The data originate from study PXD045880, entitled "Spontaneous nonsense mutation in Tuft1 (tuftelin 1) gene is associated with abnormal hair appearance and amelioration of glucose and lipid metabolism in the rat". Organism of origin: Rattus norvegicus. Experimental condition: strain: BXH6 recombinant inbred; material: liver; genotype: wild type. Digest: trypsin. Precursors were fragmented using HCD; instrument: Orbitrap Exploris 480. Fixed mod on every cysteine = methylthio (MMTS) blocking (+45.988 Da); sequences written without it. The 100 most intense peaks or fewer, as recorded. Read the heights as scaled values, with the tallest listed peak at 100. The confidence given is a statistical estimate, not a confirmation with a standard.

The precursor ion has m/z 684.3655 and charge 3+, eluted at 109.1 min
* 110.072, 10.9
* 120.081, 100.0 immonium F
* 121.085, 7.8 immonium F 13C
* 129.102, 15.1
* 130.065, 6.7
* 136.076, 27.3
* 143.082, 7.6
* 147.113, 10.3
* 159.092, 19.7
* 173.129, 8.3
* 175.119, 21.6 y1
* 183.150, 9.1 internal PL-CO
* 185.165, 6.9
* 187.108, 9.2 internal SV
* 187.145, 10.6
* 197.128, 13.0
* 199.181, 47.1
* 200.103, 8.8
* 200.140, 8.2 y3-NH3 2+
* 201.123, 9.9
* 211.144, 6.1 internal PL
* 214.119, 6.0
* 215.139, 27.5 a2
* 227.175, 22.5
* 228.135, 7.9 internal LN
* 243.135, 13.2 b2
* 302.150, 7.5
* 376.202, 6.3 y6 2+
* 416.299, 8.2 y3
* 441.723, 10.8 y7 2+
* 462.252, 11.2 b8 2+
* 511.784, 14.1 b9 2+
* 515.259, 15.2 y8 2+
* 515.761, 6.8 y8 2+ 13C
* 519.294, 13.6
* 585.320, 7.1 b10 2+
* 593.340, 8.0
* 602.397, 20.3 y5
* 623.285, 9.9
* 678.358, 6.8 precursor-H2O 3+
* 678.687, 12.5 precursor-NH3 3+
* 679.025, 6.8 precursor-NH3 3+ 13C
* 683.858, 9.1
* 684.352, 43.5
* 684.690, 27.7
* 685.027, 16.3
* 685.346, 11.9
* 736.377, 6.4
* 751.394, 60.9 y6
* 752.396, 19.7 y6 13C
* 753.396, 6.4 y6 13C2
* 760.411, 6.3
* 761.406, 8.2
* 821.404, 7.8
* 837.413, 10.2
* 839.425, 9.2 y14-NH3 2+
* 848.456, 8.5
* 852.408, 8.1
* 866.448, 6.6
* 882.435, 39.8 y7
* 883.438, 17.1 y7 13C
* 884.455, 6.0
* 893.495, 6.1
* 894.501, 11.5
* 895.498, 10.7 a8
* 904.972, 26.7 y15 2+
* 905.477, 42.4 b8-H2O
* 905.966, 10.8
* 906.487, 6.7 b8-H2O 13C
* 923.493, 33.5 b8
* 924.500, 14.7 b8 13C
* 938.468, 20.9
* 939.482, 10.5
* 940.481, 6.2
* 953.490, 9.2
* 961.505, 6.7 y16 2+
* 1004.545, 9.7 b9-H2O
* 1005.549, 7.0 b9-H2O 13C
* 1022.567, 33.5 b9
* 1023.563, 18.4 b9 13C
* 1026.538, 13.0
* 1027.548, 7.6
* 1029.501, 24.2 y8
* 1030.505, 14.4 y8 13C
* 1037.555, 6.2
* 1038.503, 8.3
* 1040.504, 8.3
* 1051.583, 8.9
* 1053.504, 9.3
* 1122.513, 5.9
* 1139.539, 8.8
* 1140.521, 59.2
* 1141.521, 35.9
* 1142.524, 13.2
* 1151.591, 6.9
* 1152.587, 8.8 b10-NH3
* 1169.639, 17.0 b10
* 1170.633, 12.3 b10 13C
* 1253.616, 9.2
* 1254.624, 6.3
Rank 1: ELNARPLEVFMCSVLKR, 90%
Chemical formula: C89H151N25O24S3 | Backbone bonds with an ion: 9 of 16 | Stretches of unproven order: N3-E8, S13-V14, L15-K16